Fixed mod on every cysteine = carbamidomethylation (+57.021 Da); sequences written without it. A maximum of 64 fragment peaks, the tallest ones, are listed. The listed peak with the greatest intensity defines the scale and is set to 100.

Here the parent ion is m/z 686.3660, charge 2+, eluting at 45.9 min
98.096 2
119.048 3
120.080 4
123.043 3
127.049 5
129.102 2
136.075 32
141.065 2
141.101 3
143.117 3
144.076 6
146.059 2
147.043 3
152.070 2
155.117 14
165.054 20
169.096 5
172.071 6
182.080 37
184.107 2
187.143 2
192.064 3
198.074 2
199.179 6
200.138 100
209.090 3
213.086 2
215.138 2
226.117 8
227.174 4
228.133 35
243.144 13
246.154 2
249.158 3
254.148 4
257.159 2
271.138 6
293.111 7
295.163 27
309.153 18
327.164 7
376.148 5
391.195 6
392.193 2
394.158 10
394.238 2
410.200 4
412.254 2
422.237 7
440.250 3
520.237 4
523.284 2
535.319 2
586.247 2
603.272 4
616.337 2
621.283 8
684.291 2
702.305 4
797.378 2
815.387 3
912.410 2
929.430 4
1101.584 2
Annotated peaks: no ion series assigned
Peptide call: no peptide assigned
Neutral mass: 1370.717 Da

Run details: Proteolysis was carried out with trypsin. Peptides were fragmented with HCD.